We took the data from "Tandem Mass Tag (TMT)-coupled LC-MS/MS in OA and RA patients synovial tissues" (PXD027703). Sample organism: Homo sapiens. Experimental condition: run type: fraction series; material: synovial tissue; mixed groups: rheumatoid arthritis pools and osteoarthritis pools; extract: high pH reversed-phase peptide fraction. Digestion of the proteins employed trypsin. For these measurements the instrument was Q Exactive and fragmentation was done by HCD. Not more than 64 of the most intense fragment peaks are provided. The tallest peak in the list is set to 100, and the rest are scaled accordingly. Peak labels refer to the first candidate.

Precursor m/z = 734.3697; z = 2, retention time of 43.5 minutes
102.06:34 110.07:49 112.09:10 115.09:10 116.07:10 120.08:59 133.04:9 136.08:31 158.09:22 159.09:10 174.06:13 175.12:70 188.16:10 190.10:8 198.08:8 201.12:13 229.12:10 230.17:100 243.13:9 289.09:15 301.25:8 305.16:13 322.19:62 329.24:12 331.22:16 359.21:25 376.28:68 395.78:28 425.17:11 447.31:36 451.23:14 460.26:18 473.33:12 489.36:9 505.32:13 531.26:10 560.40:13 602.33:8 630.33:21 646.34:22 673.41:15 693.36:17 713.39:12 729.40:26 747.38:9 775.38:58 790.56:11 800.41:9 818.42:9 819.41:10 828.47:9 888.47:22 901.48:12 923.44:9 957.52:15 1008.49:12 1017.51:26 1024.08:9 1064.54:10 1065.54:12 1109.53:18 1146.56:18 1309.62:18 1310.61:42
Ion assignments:
y1 +R: 175.12
y2 +F: 322.19
y3 +E: 451.23
y5 +LE: 693.36
y7 +WE: 1008.49
y8 +T: 1109.53
b1 +[+229.1629]-E: 359.21
b2 +T: 460.26
b3 +W: 646.34
b4 +E: 775.38
b5 +L: 888.47
b6 +E: 1017.51
b7 +E: 1146.56
y1-NH3: 158.09
y2-NH3: 305.16
a1: 331.22
immonium E: 102.06
immonium R-NH3: 112.09
immonium F: 120.08
immonium W: 159.09
intact tag: 230.17
Peptide: [+229.1629]-ETWELEEFR
Certainty: firm
Mods: a TMT 6/10/11-plex tag on the N-terminus
Elemental formula: C64[13C]4H99N14[15N]O21
Explained intensity: 49%
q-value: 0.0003
Taxon: Homo sapiens
Neutral mass: 1466.725 Da